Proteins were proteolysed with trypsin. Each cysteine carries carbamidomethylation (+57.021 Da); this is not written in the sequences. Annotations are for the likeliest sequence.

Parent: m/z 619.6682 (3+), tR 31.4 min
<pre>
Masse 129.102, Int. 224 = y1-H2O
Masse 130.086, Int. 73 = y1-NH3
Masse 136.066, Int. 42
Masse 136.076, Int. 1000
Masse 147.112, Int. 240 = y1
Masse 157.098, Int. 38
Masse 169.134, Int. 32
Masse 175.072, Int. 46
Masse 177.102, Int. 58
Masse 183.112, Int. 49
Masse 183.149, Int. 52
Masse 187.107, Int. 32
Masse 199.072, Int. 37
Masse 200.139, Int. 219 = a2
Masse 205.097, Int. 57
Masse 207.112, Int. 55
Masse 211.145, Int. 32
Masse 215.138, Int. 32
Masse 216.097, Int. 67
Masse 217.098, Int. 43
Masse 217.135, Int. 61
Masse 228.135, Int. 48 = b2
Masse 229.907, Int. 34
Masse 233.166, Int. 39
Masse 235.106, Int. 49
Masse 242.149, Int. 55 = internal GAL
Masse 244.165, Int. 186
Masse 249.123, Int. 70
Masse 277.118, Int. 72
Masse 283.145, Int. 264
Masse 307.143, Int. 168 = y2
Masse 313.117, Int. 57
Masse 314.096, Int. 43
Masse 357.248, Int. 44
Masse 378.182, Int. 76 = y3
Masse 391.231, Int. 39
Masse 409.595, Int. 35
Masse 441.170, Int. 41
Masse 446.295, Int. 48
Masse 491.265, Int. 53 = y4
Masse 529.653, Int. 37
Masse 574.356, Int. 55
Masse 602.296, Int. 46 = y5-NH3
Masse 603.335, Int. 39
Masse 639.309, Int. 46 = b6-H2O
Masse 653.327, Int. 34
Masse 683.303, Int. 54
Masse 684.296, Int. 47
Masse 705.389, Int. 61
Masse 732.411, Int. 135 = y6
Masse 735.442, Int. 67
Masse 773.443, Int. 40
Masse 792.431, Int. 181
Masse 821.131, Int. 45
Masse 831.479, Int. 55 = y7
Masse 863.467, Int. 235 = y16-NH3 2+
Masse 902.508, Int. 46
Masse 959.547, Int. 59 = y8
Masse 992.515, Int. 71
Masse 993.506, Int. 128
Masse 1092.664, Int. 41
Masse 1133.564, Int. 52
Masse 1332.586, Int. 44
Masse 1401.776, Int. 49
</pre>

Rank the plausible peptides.
1. NINESVGALQVLQIACK (high, 99%)

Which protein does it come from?
Uncharacterized protein (B0X69_09090, A0A2A6TBS5, Helicobacter pylori), residues 39 to 55 (other genes whose proteins hold it: 35).

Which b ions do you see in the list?
b2.